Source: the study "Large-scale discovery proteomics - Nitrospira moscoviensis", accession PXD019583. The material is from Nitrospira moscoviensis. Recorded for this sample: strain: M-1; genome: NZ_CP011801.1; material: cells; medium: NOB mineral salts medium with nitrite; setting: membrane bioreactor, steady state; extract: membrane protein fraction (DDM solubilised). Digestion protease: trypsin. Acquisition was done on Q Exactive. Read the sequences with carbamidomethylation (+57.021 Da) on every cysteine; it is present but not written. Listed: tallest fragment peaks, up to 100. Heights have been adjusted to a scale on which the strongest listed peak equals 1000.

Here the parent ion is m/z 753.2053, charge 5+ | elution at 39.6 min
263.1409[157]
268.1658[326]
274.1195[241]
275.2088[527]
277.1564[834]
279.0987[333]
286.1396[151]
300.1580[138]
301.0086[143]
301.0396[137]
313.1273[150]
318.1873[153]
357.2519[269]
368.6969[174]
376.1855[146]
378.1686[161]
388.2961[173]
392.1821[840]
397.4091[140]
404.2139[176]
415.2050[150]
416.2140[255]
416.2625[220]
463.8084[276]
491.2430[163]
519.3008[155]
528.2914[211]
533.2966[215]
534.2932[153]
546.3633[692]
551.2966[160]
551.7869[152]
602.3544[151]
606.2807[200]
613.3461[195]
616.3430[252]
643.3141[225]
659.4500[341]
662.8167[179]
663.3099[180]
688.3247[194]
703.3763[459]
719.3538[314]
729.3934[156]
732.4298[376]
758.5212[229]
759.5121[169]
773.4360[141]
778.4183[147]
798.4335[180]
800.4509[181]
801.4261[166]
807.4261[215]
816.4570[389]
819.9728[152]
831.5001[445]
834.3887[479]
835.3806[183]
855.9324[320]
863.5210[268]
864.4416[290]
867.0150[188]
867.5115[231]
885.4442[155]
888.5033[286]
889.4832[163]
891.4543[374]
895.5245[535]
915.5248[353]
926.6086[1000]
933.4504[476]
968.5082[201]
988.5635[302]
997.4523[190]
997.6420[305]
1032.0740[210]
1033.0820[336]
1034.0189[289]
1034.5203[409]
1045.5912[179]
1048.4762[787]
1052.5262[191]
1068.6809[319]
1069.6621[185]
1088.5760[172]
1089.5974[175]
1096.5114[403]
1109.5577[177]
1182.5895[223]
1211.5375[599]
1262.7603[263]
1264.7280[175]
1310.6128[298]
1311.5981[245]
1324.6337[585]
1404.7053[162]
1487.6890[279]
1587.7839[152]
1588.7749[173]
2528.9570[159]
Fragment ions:
PAV internal 268.1658
y2 275.2088
b2 277.1564
YDV internal 378.1686
y3 388.2961
b3 392.1821
GPM[Oxidation]I internal 415.2050
y9^2+ 463.8084
PM[Oxidation]ILG internal 528.2914
y5 546.3633
b5 606.2807
y6 659.4500
b11^2+ 662.8167
b6 663.3099
y7 758.5212
y18-CH4SO^2+ 863.5210
y17^2+ 867.0150
y17^2+ isotope 867.5115
y18^2+ 895.5245
y9 926.6086
b8 933.4504
y19^2+ 988.5635
y10 997.6420
y20^2+ 1032.0740
y11 1068.6809
b9 1096.5114
y13 1262.7603
b11 1324.6337
b12 1487.6890
Candidate sequences:
1) LYDVDGNRYLDYVLSWGPM[Oxidation]ILGHAAPAVISAIKK - near certain
Molecular formula: C174H269N43O48S
Calculated monoisotopic mass: 3760.9651 Da
Backbone bonds with an ion: 21 of 33
From protein: Glutamate-1-semialdehyde 2,1-aminomutase (hemL, A0A0K2GJ57)
Position in protein: 46-79